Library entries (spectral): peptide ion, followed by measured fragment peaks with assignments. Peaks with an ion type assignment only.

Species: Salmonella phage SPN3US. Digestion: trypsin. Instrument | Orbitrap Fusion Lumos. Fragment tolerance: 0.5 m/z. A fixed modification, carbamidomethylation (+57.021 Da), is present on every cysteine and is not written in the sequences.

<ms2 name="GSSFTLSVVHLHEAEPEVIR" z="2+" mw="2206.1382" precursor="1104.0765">
<mz_values>120.05 175.15 214.17 288.26 370.21 387.30 462.26 480.23 516.38 575.37 593.43 596.38 613.38 614.36 662.37 665.41 715.01 742.50 761.41 764.43 808.05 813.50 860.45 864.49 878.50 915.24 924.55 942.55 987.49 988.73 1015.54 1079.54 1080.51 1095.03 1128.64 1192.68 1193.58 1329.68 1330.79 1428.74</mz_values>
<intensity_values>0.12 0.46 0.11 0.08 0.08 0.18 0.10 0.13 0.07 0.12 0.08 0.07 1.00 0.09 0.11 0.23 0.20 0.13 0.14 0.09 0.23 0.39 0.10 0.09 0.07 0.14 0.07 0.36 0.08 0.10 0.23 0.81 0.10 0.25 0.18 0.35 0.08 0.32 0.10 0.15</intensity_values>
<ann>"Imm-F" "y(1)" "b(3)-H2O" "y(2)" "y(3)-NH3" "y(3)" "b(5)-H2O" "b(5)" "y(4)" "b(6)-H2O" "b(6)" "y(5)-NH3" "y(5)" "y(5) isotope" "b(7)-H2O" "y(11)^2+" "y(12)^2+" "y(6)" "b(8)-H2O" "y(13)^2+" "y(14)^2+" "y(7)" "b(9)-H2O" "y(15)^2+" "b(9)" "y(16)^2+" "y(8)-H2O" "y(8)" "a(10)" "y(17)^2+" "b(10)" "y(9)" "y(9) isotope" "precursor-H2O^2+" "b(11)" "y(10)" "y(10) isotope" "y(11)" "y(11) isotope" "y(12)"</ann>
</ms2>
Certainty: 99%

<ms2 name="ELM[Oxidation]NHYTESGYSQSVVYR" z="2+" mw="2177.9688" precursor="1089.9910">
<mz_values>110.17 175.22 215.13 243.16 338.22 437.33 623.29 641.29 751.41 838.49 1040.59 1041.53 1145.62</mz_values>
<intensity_values>0.58 1.00 0.26 0.28 0.55 0.49 0.52 0.38 0.19 0.59 0.21 0.55 0.37</intensity_values>
<ann>"Imm-H" "y(1)" "a(2)" "b(2)" "y(2)" "y(3)" "b(5)-H2O or y(5)" "b(5)" "y(6)" "y(7)" "y(9)-H2O" "y(9)-NH3" "y(10)"</ann>
</ms2>
Certainty: 99%

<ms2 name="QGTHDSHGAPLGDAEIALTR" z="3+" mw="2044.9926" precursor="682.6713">
<mz_values>175.23 186.12 389.37 410.76 446.38 460.32 494.63 521.20 570.98 573.42 578.32 609.35 676.93 702.47 746.30 773.45 774.46 803.35 873.44 874.34 875.36 880.67 888.57 891.41 892.43 945.52 946.51 1058.58 1155.63 1156.59</mz_values>
<intensity_values>0.10 0.08 0.10 0.20 0.31 0.29 0.07 0.09 0.08 0.34 0.62 0.07 0.52 0.30 0.07 0.31 0.06 0.15 0.27 0.53 0.06 0.07 0.22 0.22 0.14 1.00 0.13 0.25 0.38 0.10</intensity_values>
<ann>"y(1)" "b(2)" "y(3)" "b(8)^2+" "b(9)^2+" "y(4)" "b(10)^2+" "b(5)-H2O" "b(12)-H2O^2+" "y(5)" "y(11)^2+" "b(6)-NH3" "precursor-H2O^3+" "y(6)" "b(7)-NH3" "y(7)" "y(7) isotope" "b(8)-NH3" "b(9)-H2O" "b(9)-NH3" "b(9)-NH3 isotope" "y(17)^2+" "y(8)" "b(9)" "b(9) isotope" "y(9)" "y(9) isotope" "y(10)" "y(11)" "y(11) isotope"</ann>
</ms2>
Certainty: 99%

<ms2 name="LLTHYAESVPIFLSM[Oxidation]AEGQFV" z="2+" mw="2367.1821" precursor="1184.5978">
<mz_values>110.14 120.20 265.13 375.31 465.37 600.46 628.43 629.32 650.48 686.56 699.40 828.37 829.38 884.34 887.50 897.43 915.49 916.68 986.59 996.51 997.51 1014.53 1015.55 1224.67</mz_values>
<intensity_values>0.15 0.27 0.38 0.21 0.33 0.19 0.49 0.23 0.14 0.15 0.42 0.47 0.26 0.14 0.14 0.58 0.46 0.25 0.15 1.00 0.92 0.58 0.41 0.16</intensity_values>
<ann>"Imm-H" "Imm-F" "y(2)" "y(3)-H2O" "b(4)" "a(5)" "b(5)" "b(5) isotope" "y(6)" "b(12)^2+" "b(6)" "b(7)" "b(7) isotope" "y(8)" "a(8)" "b(8)-H2O" "b(8)" "b(8) isotope" "a(9)" "b(9)-H2O" "y(9)" "b(9)" "b(9) isotope" "b(11)"</ann>
</ms2>
Certainty: 99%

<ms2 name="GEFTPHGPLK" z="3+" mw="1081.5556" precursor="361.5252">
<mz_values>110.20 120.17 129.14 147.13 159.14 187.12 260.30 276.34 324.74 357.27 375.27 414.32 415.31 435.32 551.35 648.39 649.33</mz_values>
<intensity_values>0.26 1.00 0.41 0.47 0.58 0.21 0.14 0.22 0.18 0.11 0.07 0.43 0.07 0.07 0.22 0.37 0.15</intensity_values>
<ann>"Imm-H" "Imm-F" "y(1)-H2O" "y(1)" "a(2)" "b(2)" "y(2)" "y(5)^2+" "y(6)^2+" "y(3)" "y(7)^2+" "y(4)" "y(4) isotope" "b(4)" "y(5)" "y(6)" "y(6) isotope"</ann>
</ms2>
Certainty: 99%